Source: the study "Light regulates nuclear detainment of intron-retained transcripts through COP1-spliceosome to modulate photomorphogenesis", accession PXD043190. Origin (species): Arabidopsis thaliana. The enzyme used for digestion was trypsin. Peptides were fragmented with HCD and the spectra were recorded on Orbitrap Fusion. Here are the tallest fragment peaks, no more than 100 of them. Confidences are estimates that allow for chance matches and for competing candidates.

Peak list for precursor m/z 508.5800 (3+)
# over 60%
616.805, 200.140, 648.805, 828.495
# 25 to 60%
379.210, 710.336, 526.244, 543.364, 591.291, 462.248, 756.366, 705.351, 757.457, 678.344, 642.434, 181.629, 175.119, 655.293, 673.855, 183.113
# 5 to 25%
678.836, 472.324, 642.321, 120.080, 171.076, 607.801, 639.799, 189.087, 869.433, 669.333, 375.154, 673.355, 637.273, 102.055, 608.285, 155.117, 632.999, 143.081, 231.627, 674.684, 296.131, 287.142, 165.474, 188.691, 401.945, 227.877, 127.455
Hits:
  NLNREELEM[Oxidation]GFR (confidence 0.99)
Molecular formula: C63H102N20O22S | Calculated monoisotopic mass: 1522.7198 Da | Explained intensity: 49% | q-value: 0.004 | Measured neutral mass: 1522.718 Da
Annotated peaks: 102.06 E immonium, 120.08 F immonium, 175.12 y1, 200.14 a2, 379.21 y3, 462.25 y4-CH4SO, 526.24 y4, 591.29 y5-CH4SO, 616.81 y10-CH4SO++, 637.27 y5-H2O, 639.80 y10-H2O++, 648.81 y10++, 655.29 y5, 705.35 y11++, 756.37 b6, 869.43 b7